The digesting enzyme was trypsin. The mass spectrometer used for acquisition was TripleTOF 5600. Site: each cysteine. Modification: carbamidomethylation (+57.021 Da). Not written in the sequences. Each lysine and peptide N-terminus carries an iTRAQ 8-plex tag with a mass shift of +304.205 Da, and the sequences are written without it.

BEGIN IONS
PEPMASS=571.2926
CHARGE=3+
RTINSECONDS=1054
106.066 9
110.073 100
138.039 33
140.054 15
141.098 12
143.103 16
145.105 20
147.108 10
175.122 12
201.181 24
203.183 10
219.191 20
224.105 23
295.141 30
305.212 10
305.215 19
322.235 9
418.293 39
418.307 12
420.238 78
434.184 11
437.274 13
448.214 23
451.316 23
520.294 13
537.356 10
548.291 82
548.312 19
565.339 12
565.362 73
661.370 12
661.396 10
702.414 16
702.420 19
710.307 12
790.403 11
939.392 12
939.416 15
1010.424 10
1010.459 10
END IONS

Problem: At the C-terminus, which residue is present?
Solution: Arginine (R)

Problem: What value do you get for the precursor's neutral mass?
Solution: It is 1710.856 Da, since (m/z − 1.00728) × 3 gives that value.

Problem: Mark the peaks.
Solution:
| m/z | ion |
|---|---|
| 110.073 | immonium H |
| 175.122 | y1 |
| 305.212 | whole tag |
| 418.293 | b1 |
| 448.214 | y4 |
| 565.362 | b2 |
| 702.420 | b3 |
| 710.307 | y6 |
| 939.416 | y9 |
| 1010.459 | y10 |

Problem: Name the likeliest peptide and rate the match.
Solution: IFHAGTAFDSEGR
Confidence: very strong, 99%
Close rivals: -

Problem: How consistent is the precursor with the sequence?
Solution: Taking 571.2950 as the calculated m/z, the error equals -4.2 ppm.

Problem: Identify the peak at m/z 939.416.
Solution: m/z 939.416 represents y9, namely the last 9 residues (GTAFDSEGR), charge 1+.

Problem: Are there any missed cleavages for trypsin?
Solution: No, none.